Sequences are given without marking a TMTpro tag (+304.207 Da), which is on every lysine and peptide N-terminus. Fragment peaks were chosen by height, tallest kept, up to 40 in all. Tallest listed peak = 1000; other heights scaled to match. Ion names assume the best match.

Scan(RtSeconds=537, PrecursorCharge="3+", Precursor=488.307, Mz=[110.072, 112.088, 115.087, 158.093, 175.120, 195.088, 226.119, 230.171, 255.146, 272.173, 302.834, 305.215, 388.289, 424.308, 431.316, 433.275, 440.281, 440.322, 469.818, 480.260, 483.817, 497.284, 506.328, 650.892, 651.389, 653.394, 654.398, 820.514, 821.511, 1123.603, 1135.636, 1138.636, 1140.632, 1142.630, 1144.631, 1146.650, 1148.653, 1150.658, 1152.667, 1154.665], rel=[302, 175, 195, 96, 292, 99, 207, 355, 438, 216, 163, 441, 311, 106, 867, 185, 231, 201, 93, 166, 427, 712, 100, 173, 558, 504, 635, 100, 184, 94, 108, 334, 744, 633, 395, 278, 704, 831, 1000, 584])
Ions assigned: 175.12 = y1 | 272.17 = y2 | 497.28 = y4 | 433.28 = b1 | 483.82 = b3++ | 158.09 = y1-NH3 | 255.15 = y2-NH3 | 480.26 = y4-NH3 | 506.33 = a2 | 112.09 = imm(R-NH3) | 305.22 = tag ion
Rank 1: QTKPQPR (0.99)
Modified residues: only the fixed ones; Calculated monoisotopic mass: 1461.8913 Da; Cleavages seen: 4 of 6; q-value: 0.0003; Stretches of unproven order: T2-K3, P4-Q5

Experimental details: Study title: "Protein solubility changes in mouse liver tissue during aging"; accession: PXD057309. The sample originates from Mus musculus. Experimental condition: run type: fraction series; material: liver; fraction: 48. The sample was digested using trypsin. Tandem mass spectra were obtained on Orbitrap Exploris 480 by means of HCD fragmentation.